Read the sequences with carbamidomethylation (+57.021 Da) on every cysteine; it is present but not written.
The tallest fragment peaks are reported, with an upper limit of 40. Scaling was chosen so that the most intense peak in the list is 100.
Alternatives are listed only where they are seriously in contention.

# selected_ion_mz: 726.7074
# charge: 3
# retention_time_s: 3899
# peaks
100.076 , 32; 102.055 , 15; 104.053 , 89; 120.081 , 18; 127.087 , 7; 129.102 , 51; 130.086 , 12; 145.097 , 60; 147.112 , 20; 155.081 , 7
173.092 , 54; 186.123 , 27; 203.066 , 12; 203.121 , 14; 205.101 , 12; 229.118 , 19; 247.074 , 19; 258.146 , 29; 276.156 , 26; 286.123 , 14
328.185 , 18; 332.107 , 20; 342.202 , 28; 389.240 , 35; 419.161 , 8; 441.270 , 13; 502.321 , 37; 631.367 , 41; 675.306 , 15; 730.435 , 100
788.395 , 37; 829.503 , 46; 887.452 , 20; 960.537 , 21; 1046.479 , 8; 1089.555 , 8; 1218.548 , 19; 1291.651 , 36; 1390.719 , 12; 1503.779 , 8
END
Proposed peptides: {"ATMDAGKLVSDEMVVELIEK": "firm"}
Modified residues: none; Precursor error: +2.0 ppm; Precursor neutral mass: 2177.100 Da; Order not fixed by the main ion series: A1-T2, M3-D4, A5-K7, S10-E12
Identified fragments: 102.055 = immonium E, 104.053 = immonium M, 129.102 = y(1)-H2O, 130.086 = y(1)-NH3, 145.097 = a(2), 147.112 = y(1), 155.081 = b(2)-H2O, 173.092 = b(2), 186.123 = internal GK, 203.066 = internal SD, 229.118 = internal VE, 247.074 = internal MD, 258.146 = y(2)-H2O, 276.156 = y(2), 286.123 = b(3)-H2O, 328.185 = internal VVE, 332.107 = internal SDE, 342.202 = internal VEL, 389.240 = y(3), 419.161 = b(4), 441.270 = internal VVEL, 502.321 = y(4), 631.367 = y(5), 675.306 = b(7), 730.435 = y(6), 788.395 = b(8), 829.503 = y(7), 887.452 = b(9), 960.537 = y(8), 1089.555 = prec++, 1218.548 = b(12), 1291.651 = y(11), 1390.719 = y(12), 1503.779 = y(13)

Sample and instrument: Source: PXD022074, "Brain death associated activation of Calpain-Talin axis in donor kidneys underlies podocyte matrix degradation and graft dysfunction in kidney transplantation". Sample from Homo sapiens. Experimental condition: run type: fraction series; material: kidney cortex biopsy, pooled; fraction: gel slice 18. Digestion was done with trypsin. Spectra were acquired on Q Exactive HF.